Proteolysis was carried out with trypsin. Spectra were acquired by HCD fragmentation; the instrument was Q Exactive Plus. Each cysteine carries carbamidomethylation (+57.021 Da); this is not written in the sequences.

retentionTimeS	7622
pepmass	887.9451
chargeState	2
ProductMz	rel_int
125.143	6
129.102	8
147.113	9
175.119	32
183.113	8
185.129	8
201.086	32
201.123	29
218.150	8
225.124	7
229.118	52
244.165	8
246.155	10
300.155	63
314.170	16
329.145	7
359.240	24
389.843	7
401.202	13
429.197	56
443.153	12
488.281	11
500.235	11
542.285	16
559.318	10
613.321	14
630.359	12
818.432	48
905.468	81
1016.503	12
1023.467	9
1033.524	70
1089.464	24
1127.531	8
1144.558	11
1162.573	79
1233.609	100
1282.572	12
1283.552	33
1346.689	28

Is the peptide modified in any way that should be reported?
No, there is none to report.

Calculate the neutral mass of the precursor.
That works out to 1773.876 Da: (m/z − 1.00728) × 2.

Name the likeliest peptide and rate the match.
  DLAELAEQSSTAAELAR [0.99]

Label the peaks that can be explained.
ion	m/z
y1	175.12
LA internal	185.13
AE internal	201.09
a2	201.12
b2	229.12
y2	246.16
b3	300.16
LAE internal	314.17
AEQ internal	329.15
y3	359.24
y8-NH3++	401.20
b4	429.20
y4	488.28
b5	542.29
y5	559.32
b6	613.32
y6	630.36
y8	818.43
y9	905.47
y10-NH3	1016.50
y10	1033.52
b11-H2O	1127.53
y11-H2O	1144.56
y11	1162.57
y12	1233.61
y13	1346.69